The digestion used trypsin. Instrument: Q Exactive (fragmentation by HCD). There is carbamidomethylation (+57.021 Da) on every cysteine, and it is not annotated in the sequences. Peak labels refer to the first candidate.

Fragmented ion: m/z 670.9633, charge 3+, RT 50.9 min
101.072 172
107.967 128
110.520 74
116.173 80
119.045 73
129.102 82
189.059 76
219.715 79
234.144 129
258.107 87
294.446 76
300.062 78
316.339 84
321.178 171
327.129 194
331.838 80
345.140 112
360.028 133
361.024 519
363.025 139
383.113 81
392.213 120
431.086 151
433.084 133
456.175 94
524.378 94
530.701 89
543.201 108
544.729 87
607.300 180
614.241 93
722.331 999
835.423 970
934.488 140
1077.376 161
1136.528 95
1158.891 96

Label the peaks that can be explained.
722.331 y7; 835.423 y8; 327.129 b3-H2O; 607.300 y6; 101.072 imm(Q); 321.178 y3; 1077.376 b10; 934.488 y9; 234.144 y2; 392.213 y4; 345.140 b3; 543.201 b5-H2O; 1136.528 y11; 456.175 b4-H2O; 614.241 b6-H2O; 258.107 internal QE; 129.102 y1-H2O

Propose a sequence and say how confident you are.
ESQESADQSDVIDSQASSK 99%